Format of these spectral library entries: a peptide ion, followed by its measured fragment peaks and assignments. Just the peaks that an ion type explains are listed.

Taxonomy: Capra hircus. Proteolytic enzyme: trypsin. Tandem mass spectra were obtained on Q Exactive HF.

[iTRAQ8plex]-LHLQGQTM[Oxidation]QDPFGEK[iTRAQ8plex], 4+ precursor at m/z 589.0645
mz 451.315 intens 100 [y1]
mz 418.294 intens 99 [b1]
mz 110.071 intens 86 [immonium H]
mz 532.810 intens 83 [b7-H2O²⁺]
mz 637.380 intens 82 [y3]
mz 491.291 intens 68 [b6²⁺]
mz 555.353 intens 68 [b2]
mz 278.180 intens 56 [b2²⁺]
mz 398.751 intens 47 [b4²⁺]
mz 427.261 intens 41 [b5²⁺]
mz 101.071 intens 40 [immonium Q]
mz 668.439 intens 36 [b3]
mz 784.446 intens 32 [y4]
mz 541.816 intens 31 [b7²⁺]
mz 881.498 intens 28 [y5]
mz 527.357 intens 23 [a2]
mz 796.498 intens 21 [b4]
mz 334.722 intens 19 [b3²⁺]
mz 981.575 intens 17 [b6]
mz 580.358 intens 16 [y2]
mz 441.254 intens 16 [y5²⁺]
mz 244.093 intens 14 [int(QD)]
mz 249.090 intens 13 [int(TM[Oxidation])]
Confidence in the match: 0.99

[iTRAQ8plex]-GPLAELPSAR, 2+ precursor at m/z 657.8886
mz 175.119 intens 100 [y1]
mz 362.229 intens 93 [b1]
mz 953.541 intens 68 [y9]
mz 543.324 intens 67 [y5]
mz 413.214 intens 53 [y4-NH3]
mz 430.242 intens 47 [y4]
mz 743.408 intens 33 [y7]
mz 772.443 intens 32 [b5]
mz 158.093 intens 24 [y1-NH3]
mz 411.224 intens 21 [int(PLAE)]
mz 672.365 intens 19 [y6]
mz 572.364 intens 19 [b3]
mz 725.393 intens 18 [y7-H2O]
mz 526.297 intens 16 [y5-NH3]
mz 112.087 intens 16 [immonium R-NH3]
mz 643.402 intens 15 [b4]
mz 856.478 intens 15 [y8]
mz 102.055 intens 12 [immonium E]
Confidence in the match: 0.99